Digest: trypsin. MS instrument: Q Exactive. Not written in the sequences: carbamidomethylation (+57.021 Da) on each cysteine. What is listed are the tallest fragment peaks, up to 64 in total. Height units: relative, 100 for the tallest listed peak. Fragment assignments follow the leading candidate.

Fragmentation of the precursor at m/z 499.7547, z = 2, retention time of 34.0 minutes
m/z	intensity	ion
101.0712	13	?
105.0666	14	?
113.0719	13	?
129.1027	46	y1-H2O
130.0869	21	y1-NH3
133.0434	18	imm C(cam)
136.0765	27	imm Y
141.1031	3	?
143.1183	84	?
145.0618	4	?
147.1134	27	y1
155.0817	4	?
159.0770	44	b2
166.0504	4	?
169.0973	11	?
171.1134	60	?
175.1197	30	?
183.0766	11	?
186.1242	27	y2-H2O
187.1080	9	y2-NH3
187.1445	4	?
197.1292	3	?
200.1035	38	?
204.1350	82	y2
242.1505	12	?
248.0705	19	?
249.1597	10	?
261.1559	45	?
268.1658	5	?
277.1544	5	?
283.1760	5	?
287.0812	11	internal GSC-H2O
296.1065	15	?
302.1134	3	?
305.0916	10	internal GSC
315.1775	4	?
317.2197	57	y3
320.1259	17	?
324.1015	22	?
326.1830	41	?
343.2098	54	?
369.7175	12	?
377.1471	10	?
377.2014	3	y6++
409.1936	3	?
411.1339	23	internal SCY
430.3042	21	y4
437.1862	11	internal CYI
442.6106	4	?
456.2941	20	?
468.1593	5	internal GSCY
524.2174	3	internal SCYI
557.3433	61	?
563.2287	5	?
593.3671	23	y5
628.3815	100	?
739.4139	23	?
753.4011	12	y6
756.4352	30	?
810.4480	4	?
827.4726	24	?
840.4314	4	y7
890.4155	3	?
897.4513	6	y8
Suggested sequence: TGSCYILGK, probability 0.99
PTMs: only the fixed ones
Formula: C43H71N11O14S
Mass error: +4.6 ppm
Stretches of unproven order: none
Another precursor seems to contribute: GLAQATLPAR [z=2] - b2 (171.1134), y1 (175.1197), b3 (242.1505), y3 (343.2098), y4 (456.2941), y5 (557.3433), y6 (628.3815), y7 (756.4352), y8 (827.4726)